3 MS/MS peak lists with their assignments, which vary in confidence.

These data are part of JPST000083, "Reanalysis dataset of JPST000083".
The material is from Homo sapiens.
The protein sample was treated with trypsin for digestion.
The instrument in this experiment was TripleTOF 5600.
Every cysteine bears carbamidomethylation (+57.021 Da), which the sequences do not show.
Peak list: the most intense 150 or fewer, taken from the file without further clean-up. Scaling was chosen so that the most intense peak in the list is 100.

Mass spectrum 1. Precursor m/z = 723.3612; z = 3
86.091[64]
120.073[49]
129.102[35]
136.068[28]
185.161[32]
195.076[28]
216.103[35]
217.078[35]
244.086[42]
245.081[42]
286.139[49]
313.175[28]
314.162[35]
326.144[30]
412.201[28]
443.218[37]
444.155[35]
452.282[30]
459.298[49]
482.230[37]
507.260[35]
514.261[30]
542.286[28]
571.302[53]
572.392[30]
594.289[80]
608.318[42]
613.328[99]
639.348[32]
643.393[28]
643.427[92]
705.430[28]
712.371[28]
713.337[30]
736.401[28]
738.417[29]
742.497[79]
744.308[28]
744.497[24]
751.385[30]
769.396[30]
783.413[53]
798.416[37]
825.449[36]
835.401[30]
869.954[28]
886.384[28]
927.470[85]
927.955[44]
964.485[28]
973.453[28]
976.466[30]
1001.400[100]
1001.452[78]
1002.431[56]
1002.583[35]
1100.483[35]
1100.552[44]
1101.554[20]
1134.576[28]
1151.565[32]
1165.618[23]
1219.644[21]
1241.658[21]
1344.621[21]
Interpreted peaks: 886.384 (y8), 1001.400 (y9), 1100.483 (y10), 286.139 (b3), 613.328 (b6), 129.102 (y1-H2O)
Assignment: VADVLDVLNEVDEYSGSSEK (favoured)

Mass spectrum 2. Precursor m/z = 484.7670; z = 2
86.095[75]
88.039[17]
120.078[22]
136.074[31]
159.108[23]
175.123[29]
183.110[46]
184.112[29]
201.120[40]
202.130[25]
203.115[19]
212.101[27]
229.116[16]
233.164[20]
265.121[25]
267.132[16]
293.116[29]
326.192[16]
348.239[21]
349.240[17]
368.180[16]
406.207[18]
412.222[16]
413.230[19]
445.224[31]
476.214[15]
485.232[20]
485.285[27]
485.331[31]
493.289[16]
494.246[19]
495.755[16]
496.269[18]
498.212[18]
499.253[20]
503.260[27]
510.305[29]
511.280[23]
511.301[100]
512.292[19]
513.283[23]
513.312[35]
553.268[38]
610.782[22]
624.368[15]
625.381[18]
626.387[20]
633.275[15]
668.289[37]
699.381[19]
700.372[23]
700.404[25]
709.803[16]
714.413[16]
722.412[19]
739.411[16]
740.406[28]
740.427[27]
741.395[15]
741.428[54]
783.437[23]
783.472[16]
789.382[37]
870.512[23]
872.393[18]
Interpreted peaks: no assignments
Assignment: unknown

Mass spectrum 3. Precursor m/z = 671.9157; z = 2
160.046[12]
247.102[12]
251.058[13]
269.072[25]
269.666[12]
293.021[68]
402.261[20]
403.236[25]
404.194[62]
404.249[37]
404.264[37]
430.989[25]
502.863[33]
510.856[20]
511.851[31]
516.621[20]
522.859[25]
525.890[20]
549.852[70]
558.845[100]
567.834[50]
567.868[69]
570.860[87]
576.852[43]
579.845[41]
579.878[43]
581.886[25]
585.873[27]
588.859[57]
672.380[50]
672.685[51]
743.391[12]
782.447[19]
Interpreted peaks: no assignments
Assignment: unknown